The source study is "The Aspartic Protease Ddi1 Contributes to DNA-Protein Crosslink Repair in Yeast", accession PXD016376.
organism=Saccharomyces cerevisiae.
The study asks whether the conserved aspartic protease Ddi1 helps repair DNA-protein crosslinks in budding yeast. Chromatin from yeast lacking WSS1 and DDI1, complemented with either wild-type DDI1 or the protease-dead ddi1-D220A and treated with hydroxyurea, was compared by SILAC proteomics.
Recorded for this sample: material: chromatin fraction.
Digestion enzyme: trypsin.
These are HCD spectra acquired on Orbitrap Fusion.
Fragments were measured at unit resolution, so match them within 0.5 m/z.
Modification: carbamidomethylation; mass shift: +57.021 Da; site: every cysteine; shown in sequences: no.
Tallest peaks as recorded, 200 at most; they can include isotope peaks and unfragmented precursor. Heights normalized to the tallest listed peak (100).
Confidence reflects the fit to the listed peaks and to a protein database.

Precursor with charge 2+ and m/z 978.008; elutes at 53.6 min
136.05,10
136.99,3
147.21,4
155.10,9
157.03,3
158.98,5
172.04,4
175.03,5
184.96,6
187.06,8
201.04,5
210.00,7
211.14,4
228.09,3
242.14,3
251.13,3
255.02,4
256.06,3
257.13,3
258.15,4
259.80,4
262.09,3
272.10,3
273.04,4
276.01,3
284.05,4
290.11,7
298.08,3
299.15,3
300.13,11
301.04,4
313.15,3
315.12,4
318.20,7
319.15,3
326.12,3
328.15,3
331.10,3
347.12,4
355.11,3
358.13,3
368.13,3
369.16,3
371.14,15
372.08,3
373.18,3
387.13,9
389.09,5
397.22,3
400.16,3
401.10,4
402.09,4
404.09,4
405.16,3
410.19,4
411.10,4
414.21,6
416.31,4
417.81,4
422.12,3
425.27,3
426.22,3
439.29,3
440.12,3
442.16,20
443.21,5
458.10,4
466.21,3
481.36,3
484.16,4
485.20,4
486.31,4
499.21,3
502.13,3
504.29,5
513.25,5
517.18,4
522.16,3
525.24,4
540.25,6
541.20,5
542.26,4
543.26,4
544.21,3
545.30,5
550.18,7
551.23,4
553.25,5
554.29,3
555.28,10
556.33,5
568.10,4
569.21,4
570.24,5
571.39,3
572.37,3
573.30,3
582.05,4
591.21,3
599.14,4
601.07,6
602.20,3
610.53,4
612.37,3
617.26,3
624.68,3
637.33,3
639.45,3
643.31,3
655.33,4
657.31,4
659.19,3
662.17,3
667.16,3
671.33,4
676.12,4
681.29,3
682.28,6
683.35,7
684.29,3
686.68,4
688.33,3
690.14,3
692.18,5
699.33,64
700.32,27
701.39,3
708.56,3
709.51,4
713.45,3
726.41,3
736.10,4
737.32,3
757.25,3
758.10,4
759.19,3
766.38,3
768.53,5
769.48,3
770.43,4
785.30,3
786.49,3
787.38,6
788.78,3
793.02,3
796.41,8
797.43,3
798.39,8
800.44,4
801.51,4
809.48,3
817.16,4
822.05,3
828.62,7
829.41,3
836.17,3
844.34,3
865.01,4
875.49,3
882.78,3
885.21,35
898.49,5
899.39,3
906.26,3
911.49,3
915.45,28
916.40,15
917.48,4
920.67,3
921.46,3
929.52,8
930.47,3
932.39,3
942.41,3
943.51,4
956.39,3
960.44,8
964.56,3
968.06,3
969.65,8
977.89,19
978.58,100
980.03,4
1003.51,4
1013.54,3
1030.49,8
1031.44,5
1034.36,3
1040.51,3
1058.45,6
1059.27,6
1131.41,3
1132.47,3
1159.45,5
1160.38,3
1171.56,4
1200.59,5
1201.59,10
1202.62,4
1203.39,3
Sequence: DALAALQIEDPSADELRK [high]
Modified residues: none; Theoretical neutral mass: 1954.0007 Da; Cleavages seen: 11 of 17; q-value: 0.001; Specificity: one end was not made by the enzyme; Order not fixed by the main ion series: D1-A2, P11-D14, L16-K18
Ions assigned:
- 416.31: y3
- 545.30: y4
- 915.45: y8
- 1030.49: y9
- 828.62: y15^2+
- 885.21: y16^2+
- 187.06: b2
- 300.13: b3
- 371.14: b4
- 442.16: b5
- 555.28: b6
- 683.35: b7
- 796.41: b8
- 1040.51: b10
- 158.98: a2
- 272.10: a3
- 414.21: a5
- 655.33: a7
- 768.53: a8
- 372.08: b4 isotope
- 443.21: b5 isotope
- 684.29: b7 isotope
- 797.43: b8 isotope
- 916.40: y8 isotope
- 1031.44: y9 isotope